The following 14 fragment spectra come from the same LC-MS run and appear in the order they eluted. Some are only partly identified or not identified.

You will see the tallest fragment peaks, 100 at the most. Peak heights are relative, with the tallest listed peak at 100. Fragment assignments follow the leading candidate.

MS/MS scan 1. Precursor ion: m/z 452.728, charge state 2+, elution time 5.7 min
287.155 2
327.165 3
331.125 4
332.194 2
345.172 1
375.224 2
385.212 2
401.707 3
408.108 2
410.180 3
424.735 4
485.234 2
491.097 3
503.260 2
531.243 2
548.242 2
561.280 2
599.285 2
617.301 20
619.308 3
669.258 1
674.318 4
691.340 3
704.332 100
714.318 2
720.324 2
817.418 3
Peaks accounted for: y4 (503.26) | y6 (617.30) | y7 (704.33) | y8 (817.42) | b4 (345.17) | b6 (531.24) | y6-H2O (599.29) | b4-H2O (327.17) | int. SGGE (331.13)
Likeliest peptide: SLSGGEAQR (very strong, 99%)
PTMs: none

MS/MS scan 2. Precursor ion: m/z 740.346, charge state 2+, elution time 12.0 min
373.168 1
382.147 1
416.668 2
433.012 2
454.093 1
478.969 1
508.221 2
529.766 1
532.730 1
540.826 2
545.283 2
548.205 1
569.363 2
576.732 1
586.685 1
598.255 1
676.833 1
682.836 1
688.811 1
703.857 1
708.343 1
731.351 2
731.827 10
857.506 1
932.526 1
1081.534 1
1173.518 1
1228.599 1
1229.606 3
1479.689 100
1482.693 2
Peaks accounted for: y6 (545.28) | y14^2 (682.84) | b3-H2O (382.15) | b12-H2O (1173.52) | precursor-H2O^2 (731.35) | precursor-NH3^2 (731.83) | precursor (1479.69)
Likeliest peptide: DHFNGGGHINAAGGR (weak, 60%)

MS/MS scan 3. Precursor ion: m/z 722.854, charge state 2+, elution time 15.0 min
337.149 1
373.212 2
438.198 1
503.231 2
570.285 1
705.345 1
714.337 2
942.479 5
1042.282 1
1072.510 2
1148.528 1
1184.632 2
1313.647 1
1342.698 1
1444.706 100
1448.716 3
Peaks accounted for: y3 (373.21) | y8 (942.48) | y10 (1184.63) | y11 (1313.65) | b4 (503.23) | b9 (1072.51) | precursor-NH3^2 (714.34) | precursor (1444.71)
Likeliest peptide: MENKPEEITPEK (strong, 90%)
PTMs: none

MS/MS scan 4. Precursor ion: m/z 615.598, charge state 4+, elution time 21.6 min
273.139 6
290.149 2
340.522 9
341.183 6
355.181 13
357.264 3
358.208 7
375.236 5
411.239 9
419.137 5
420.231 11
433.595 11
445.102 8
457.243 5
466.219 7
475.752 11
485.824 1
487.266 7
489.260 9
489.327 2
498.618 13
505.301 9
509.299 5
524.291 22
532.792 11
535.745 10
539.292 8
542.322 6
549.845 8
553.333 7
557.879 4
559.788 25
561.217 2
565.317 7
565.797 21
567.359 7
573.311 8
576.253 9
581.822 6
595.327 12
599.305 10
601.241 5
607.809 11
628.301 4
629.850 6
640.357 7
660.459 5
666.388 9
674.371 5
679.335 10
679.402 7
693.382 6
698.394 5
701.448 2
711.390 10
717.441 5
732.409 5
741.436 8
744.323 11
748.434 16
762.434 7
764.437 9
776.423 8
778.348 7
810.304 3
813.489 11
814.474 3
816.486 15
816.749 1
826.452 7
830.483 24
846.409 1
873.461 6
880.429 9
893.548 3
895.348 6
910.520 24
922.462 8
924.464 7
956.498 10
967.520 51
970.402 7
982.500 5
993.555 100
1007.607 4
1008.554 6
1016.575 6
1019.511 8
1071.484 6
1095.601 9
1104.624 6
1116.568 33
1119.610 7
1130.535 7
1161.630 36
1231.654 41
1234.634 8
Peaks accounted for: y4 (489.26) | y7 (813.49) | y8 (910.52) | y9 (1007.61) | y10 (1104.62) | y12^3 (433.60) | y13^2 (698.39) | b7^2 (420.23) | b8 (967.52) | b9^2 (532.79) | b10 (1161.63) | b11^2 (629.85) | b8-NH3^2 (475.75)
Likeliest peptide: KEEIKPNQPPPPPPPPKVDQVK (strong, 90%)
PTMs: none

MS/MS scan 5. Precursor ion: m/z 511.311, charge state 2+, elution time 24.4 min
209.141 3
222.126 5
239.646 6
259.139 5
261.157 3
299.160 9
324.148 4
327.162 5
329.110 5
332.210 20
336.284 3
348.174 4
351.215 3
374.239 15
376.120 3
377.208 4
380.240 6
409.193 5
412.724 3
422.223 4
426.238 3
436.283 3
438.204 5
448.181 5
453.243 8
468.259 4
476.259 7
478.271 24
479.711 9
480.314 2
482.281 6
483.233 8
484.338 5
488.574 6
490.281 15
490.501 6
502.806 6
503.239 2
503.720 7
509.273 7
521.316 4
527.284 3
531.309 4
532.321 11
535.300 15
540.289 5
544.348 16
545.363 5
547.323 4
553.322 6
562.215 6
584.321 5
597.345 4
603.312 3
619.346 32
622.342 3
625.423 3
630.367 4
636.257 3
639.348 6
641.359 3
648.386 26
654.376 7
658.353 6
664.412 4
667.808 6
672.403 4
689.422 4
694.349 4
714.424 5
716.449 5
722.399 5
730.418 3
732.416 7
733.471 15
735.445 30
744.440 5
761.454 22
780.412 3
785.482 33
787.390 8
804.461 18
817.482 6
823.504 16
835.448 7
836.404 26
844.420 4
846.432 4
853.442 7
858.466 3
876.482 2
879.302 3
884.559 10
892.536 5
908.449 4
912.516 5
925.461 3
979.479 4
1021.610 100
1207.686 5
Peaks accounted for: y2 (261.16) | y3 (374.24) | y5 (544.35) | y6 (672.40) | y7 (785.48) | y8 (884.56) | b4 (478.27) | b4^2 (239.65) | b5 (535.30) | b6 (648.39) | b7 (761.45) | b3-H2O (332.21) | b6-H2O (630.37) | b7-NH3 (744.44) | a2 (209.14) | a7 (733.47) | precursor-NH3^2 (502.81)
Likeliest peptide: HVLQGLINK (very strong, 99%)
PTMs: none

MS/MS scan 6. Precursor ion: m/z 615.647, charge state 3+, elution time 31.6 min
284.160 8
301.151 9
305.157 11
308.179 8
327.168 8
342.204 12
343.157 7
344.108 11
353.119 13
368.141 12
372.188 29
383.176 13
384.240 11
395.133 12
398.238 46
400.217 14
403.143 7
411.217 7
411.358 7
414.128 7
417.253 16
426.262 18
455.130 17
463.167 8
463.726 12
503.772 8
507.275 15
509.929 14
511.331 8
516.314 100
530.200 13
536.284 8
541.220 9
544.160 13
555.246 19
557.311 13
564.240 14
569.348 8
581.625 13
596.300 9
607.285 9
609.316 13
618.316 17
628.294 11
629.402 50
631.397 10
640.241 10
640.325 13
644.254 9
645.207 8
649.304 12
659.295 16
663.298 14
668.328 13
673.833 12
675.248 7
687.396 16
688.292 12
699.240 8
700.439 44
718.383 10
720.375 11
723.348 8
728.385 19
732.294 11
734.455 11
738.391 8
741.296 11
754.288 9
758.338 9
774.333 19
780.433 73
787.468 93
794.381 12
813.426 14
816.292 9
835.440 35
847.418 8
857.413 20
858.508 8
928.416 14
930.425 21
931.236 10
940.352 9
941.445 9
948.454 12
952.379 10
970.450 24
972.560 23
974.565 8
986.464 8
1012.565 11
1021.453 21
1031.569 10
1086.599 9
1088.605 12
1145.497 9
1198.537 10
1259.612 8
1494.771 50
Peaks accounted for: y3 (417.25) | y4 (516.31) | y5 (629.40) | y6 (700.44) | y7 (787.47) | y8 (858.51) | y10 (972.56) | y12 (1086.60) | b4 (301.15) | b5 (372.19) | b11 (930.43) | b14 (1145.50) | y3-NH3 (400.22) | y6-NH3^2 (342.20) | y15-H2O^2 (728.39) | b15-H2O (1198.54)
Likeliest peptide: TGAAAIC[Carbamidomethyl]NGGGGASAIVIER (very strong, 99%)
PTMs: carbamidomethylation on C7

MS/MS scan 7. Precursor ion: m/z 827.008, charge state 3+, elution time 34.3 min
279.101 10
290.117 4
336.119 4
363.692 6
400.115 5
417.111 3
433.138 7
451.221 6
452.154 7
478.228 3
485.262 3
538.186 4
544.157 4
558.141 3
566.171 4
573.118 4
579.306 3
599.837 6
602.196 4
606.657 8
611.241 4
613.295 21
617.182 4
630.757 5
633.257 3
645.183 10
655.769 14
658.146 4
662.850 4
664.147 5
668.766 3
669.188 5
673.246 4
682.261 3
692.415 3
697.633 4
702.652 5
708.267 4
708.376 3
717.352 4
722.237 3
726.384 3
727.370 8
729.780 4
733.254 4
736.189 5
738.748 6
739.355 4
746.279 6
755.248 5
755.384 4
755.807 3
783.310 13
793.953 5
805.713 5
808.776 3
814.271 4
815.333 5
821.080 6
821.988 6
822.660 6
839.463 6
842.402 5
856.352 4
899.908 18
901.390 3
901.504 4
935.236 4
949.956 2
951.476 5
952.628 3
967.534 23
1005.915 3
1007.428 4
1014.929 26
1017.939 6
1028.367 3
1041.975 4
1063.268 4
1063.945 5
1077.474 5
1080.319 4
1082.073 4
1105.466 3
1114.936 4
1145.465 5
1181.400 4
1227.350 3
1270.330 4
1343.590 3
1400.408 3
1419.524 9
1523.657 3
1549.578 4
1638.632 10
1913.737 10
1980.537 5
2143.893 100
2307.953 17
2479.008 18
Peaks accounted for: y5 (613.30) | y6 (726.38) | y6^2 (363.69) | y7 (839.46) | y8 (967.53) | y11^2 (662.85) | y12^2 (727.37) | y14^2 (842.40) | y15^2 (899.91) | y17^2 (1014.93) | y18 (2143.89) | b3 (336.12) | b5 (566.17) | b11 (1270.33) | y6-H2O (708.38) | y17-H2O^2 (1005.92) | y18-NH3^2 (1063.95) | y19-NH3^2 (1145.47) | b4-H2O (433.14) | precursor (2479.01)
Likeliest peptide: DGYDDDDDDEDEIQLIEAHKE (very strong, 99%)
PTMs: none

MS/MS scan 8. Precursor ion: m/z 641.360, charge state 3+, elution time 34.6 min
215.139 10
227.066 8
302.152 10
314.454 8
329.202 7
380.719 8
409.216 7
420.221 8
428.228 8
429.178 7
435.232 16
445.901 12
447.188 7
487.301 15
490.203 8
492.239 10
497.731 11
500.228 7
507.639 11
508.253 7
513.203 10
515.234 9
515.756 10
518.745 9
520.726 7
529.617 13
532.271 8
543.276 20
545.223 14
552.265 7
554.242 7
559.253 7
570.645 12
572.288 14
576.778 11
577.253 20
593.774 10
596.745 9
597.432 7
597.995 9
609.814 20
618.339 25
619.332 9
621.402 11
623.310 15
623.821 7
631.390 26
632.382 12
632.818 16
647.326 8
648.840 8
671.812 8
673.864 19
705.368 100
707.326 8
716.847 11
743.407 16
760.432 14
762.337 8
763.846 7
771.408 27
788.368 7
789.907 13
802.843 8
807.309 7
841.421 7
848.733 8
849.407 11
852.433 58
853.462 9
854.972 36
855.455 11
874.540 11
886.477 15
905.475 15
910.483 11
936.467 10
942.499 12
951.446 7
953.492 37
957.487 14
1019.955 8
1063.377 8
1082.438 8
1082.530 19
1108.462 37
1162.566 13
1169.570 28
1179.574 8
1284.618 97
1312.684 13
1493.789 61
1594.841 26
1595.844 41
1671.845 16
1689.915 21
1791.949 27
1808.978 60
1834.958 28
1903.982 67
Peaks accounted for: y5 (631.39) | y6 (760.43) | y6^2 (380.72) | y10^2 (609.81) | y11^2 (673.86) | y12 (1493.79) | y13 (1594.84) | y15 (1808.98) | b2 (215.14) | y6-NH3 (743.41) | y14-H2O (1689.92) | y15-NH3 (1791.95) | y13 13C (1595.84)
Likeliest peptide: ITITFKDETLENTIKR (very strong, 99%)
PTMs: none
Likely also present: LSETFSMAVAAR [z=2] - y5 (487.30) | y6 (618.34) | y7 (705.37) | y9 (953.49) | y10 (1082.53)

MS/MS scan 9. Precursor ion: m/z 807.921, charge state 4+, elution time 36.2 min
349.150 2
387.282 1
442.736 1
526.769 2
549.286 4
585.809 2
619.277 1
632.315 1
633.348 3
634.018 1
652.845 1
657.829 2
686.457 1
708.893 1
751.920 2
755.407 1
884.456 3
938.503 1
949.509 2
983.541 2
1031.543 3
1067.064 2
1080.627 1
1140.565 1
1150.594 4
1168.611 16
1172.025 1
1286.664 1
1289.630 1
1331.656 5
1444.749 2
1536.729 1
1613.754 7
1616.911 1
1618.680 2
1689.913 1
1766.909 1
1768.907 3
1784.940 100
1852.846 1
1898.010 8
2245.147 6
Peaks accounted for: y6 (686.46) | y9 (1080.63) | y16 (1784.94) | y17 (1898.01) | y17^2 (949.51) | y17^3 (633.35) | b7 (755.41) | b8 (884.46) | b8^2 (442.74) | b9 (983.54) | b10^2 (549.29) | b11 (1168.61) | b12 (1331.66) | b13 (1444.75) | b11-H2O (1150.59) | b12-NH3^2 (657.83) | b17-H2O (1766.91) | int. NAY (349.15)
Likeliest peptide: VRLTNGNEVNAYIPGEGHNLQEHSIVLVR (strong, 90%)
PTMs: none

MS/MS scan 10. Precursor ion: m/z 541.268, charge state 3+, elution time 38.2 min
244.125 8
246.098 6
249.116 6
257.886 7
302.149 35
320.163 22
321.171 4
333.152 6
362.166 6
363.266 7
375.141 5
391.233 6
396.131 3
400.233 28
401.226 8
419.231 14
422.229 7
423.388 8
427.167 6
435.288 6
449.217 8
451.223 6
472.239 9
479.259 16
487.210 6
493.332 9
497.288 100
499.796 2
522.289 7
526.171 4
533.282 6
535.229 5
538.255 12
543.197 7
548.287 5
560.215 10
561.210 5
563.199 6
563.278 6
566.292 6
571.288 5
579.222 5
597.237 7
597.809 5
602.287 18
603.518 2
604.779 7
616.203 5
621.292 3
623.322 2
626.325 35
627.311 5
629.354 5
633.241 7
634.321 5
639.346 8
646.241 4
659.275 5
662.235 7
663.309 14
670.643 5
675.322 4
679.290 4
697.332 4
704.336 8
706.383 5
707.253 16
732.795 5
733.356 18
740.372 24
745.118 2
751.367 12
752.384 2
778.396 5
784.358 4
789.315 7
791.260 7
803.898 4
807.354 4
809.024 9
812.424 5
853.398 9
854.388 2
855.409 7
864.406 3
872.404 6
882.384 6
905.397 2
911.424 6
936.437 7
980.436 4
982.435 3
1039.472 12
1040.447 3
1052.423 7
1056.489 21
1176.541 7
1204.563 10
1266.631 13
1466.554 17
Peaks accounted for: y4 (400.23) | y5 (497.29) | y6 (626.33) | y7 (740.37) | y10 (1056.49) | y11^2 (602.29) | b3 (320.16) | b4 (419.23) | b5 (566.29) | b6 (623.32) | b7 (751.37) | y8-H2O (853.40) | y8-NH3 (854.39) | y9-NH3 (982.44) | y10-NH3 (1039.47) | b3-H2O (302.15) | b4-H2O (401.23) | b5-H2O (548.29) | b8-H2O (864.41) | b11-H2O (1204.56) | a4 (391.23)
Likeliest peptide: ATFVFGQMNEPPGAR (very strong, 99%)
PTMs: none

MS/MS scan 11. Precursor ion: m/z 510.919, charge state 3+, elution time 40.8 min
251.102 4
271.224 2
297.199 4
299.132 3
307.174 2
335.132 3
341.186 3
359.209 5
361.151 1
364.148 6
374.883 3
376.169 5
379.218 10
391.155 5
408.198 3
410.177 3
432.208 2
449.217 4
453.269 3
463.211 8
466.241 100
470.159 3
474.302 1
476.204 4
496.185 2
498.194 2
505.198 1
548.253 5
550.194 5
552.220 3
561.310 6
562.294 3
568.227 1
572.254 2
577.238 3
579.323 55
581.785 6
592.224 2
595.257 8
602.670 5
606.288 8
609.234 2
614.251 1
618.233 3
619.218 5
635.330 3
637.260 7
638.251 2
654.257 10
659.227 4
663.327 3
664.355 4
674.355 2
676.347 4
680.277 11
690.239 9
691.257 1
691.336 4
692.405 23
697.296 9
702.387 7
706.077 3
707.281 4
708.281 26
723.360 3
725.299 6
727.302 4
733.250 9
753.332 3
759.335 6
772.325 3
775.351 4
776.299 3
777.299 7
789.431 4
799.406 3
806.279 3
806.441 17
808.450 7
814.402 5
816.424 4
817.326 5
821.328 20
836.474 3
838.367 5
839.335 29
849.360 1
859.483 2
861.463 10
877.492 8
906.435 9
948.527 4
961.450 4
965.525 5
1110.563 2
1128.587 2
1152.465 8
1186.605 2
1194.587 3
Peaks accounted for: y4 (466.24) | y5 (579.32) | y6 (692.41) | y7 (806.44) | y8 (877.49) | b6 (654.26) | b7 (725.30) | b8 (839.34) | y4-NH3 (449.22) | y5-H2O (561.31) | y5-NH3 (562.29) | y7-NH3 (789.43) | y8-H2O (859.48) | y10-NH3 (1110.56) | b5-NH3 (550.19) | b7-H2O (707.28) | b8-H2O (821.33) | a7 (697.30) | int. YS (251.10)
Likeliest peptide: NMTGYSANLISGFR (strong, 90%)
PTMs: none

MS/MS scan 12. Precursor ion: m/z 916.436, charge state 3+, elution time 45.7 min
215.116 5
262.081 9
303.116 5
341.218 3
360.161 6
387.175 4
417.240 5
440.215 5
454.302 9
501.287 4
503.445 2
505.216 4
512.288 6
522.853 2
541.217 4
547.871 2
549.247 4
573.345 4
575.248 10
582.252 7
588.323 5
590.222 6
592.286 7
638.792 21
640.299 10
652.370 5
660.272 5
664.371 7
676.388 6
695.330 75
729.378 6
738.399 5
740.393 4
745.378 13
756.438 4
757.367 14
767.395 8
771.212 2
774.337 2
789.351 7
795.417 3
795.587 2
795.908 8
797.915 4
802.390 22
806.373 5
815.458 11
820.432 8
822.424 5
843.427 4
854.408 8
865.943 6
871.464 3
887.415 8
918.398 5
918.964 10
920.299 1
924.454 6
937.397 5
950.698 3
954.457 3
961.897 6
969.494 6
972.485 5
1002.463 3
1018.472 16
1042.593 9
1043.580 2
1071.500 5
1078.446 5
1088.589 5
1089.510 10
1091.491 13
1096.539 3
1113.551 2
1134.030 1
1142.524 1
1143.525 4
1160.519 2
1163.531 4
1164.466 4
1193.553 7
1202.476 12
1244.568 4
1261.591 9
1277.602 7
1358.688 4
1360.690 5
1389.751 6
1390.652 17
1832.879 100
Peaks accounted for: y4 (501.29) | y6 (745.38) | y7 (802.39) | y9 (1018.47) | y10 (1089.51) | y11 (1160.52) | y13 (1358.69) | b2 (262.08) | b8 (789.35) | y7-CH4SO (738.40) | y10-H2O (1071.50) | y11-H2O (1142.52) | y11-NH3 (1143.53)
Likeliest peptide: NM[Oxidation]VTGAAQMDGAILVVAATDGPM[Oxidation]PQTR (moderate, 70%); or NMVTGAAQM[Oxidation]DGAILVVAATDGPM[Oxidation]PQTR (very weak, 20%)
The peaks do not settle the modification site.

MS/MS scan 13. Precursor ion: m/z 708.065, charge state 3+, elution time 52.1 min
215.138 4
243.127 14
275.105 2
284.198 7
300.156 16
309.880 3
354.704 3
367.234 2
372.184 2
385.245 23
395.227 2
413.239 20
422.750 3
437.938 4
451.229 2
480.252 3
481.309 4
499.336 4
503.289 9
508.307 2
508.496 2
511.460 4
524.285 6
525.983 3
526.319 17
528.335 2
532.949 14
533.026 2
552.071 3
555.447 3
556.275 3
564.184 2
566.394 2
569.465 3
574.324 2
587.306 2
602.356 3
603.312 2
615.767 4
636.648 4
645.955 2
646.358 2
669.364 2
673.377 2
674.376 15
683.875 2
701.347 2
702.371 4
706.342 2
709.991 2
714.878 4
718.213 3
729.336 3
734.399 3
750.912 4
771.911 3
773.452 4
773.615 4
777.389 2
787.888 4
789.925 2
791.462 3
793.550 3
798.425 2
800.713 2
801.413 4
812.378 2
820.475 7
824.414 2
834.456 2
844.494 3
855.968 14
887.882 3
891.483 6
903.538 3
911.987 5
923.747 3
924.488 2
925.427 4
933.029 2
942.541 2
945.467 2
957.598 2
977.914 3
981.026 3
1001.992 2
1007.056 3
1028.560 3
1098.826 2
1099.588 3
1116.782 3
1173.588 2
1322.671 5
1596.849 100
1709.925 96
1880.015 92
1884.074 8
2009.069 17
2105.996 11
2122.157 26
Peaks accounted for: y4 (503.29) | y5 (602.36) | y6 (673.38) | y8 (891.48) | y9 (1028.56) | y10 (1099.59) | y13^2 (714.88) | y15 (1596.85) | y16 (1709.93) | y18 (1880.02) | y19 (2009.07) | b3 (300.16) | b4 (413.24) | b5 (526.32) | b18^2 (924.49) | y3-H2O (372.18) | y15-H2O^2 (789.93) | b4-H2O (395.23) | b5-H2O (508.31) | a2 (215.14) | a4 (385.25) | precursor-NH3^3 (702.37) | precursor (2122.16) | int. GII (284.20)
Likeliest peptide: LEGIIPAIESAHAFAVLDQK (strong, 90%)
PTMs: none

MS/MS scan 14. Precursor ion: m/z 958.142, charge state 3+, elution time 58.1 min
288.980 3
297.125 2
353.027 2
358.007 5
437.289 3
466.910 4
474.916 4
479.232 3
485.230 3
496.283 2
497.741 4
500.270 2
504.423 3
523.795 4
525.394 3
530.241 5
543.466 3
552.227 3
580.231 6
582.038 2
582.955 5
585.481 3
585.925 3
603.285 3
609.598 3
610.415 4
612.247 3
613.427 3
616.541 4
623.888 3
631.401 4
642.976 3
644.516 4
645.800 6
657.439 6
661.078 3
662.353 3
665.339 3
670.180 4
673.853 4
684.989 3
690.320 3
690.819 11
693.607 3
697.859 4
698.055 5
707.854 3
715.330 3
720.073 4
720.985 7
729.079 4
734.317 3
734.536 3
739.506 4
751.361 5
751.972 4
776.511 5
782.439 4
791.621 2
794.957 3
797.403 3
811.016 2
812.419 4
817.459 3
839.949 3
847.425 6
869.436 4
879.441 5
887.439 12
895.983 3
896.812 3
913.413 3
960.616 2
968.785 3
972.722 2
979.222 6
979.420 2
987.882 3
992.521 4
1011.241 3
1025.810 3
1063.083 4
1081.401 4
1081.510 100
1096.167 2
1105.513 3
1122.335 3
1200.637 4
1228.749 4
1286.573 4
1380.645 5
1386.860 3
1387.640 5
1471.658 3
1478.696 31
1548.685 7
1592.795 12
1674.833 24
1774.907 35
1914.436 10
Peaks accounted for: y5 (603.29) | y7 (913.41) | y9 (1081.51) | y12^2 (697.86) | y15^2 (847.43) | b5 (580.23) | b9 (979.42) | b14 (1478.70) | b16-H2O (1674.83) | b17-NH3 (1774.91) | a5 (552.23) | int. PAYF (479.23)
Likeliest peptide: TAEDYLGQTVTEAVITVPAYFNDAQR (strong, 90%)
PTMs: none

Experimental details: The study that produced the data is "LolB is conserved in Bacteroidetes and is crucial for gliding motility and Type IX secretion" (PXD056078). Sampled organism(s): Flavobacterium johnsoniae. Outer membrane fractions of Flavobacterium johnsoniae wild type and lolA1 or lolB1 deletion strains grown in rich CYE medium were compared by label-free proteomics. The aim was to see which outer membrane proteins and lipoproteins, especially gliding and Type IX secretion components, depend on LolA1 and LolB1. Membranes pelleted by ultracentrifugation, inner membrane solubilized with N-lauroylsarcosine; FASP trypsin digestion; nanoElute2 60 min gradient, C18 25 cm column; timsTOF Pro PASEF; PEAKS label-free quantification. Protein cleavage by trypsin. Data acquired on timsTOF Pro.